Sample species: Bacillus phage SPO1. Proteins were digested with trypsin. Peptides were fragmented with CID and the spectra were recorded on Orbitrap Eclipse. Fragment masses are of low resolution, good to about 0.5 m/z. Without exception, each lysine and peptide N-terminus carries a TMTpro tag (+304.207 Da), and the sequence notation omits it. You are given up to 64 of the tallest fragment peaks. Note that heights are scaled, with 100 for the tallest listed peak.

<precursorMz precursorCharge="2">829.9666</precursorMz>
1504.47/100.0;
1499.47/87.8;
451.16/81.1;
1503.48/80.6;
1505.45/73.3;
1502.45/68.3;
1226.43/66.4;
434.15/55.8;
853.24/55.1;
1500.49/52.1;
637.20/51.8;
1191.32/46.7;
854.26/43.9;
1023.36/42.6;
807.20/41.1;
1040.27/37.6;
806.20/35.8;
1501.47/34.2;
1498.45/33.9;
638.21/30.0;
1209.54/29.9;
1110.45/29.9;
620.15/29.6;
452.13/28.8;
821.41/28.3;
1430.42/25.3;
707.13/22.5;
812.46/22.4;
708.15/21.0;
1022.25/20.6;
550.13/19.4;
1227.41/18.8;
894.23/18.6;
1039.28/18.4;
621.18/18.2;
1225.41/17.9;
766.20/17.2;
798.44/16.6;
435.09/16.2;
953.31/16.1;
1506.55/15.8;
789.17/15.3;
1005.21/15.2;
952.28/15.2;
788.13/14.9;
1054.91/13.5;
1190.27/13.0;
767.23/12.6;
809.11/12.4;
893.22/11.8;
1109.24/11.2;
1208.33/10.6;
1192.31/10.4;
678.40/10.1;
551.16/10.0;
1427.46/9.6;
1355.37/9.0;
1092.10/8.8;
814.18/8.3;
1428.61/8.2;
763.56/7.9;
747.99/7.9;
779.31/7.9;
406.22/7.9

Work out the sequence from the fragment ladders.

The precursor has m/z 829.9666 and charge 2+, which gives a neutral mass of 1657.919 Da.

Here is the y series, read from the C-terminus and starting from water plus a proton (19.018):
y1 451.16: +432.14 = K(+304.21)
y2 550.13: +98.97 = V
y3 637.20: +87.07 = S
y4 766.20: +129.00 = E
y5 853.24: +87.04 = S
y6 952.28: +99.04 = V
y7 1039.28: +87.00 = S
y8 1225.41: +186.13 = W
Final y -> MH+: 433.52 = E with the terminal +304.21

b ions read from the N-terminal end; the starting point is a proton (1.007):
b1 434.15: +433.14 = E with the terminal +304.21
b2 620.15: +186.00 = W
b3 707.13: +86.98 = S
b4 806.20: +99.07 = V
b5 893.22: +87.02 = S
b6 1022.25: +129.03 = E
b7 1109.24: +86.99 = S
b8 1208.33: +99.09 = V
From the last b ion to the whole peptide (MH+ - H2O): 432.59 = K(+304.21)

The matched peptide is EWSVSESVK, calculated mass 1657.917 Da.

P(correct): 99%
Marked peaks: 451.16 y1, 550.13 y2, 637.20 y3, 766.20 y4, 853.24 y5, 952.28 y6, 1039.28 y7, 1225.41 y8, 434.15 b1, 620.15 b2, 707.13 b3, 806.20 b4, 893.22 b5, 1022.25 b6, 1109.24 b7, 1208.33 b8, 788.13 b4-H2O, 406.22 a1, 435.09 b1 isotope, 452.13 y1 isotope